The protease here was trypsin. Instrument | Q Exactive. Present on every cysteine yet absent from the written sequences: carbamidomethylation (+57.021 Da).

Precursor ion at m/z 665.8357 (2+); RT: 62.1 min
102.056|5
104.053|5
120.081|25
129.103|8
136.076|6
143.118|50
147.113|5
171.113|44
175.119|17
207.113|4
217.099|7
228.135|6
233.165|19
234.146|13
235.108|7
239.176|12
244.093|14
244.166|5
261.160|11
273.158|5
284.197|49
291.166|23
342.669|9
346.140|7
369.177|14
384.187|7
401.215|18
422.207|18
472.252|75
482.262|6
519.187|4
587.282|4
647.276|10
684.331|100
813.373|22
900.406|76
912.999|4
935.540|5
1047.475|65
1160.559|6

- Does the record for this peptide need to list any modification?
  No.

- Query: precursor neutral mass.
  1329.657 Da, i.e. (m/z − 1.00728) × 2.

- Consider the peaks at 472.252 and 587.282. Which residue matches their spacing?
  A difference of 115.030 is observed; it matches aspartate (D), residue mass 115.027.

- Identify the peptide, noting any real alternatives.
  * GLIFSEPDAPER: 99%

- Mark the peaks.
  102.056	E immonium
120.081	F immonium
143.118	a2
171.113	b2
175.119	y1
207.113	internal-FS-CO
217.099	internal-FS-H2O
233.165	internal-IF-CO
235.108	internal-FS
261.160	internal-IF
284.197	b3
342.669	y6^2
384.187	y3-NH3
401.215	y3
472.252	y4
587.282	y5
684.331	y6
813.373	y7
900.406	y8
1047.475	y9
1160.559	y10

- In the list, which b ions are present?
  b2 and b3.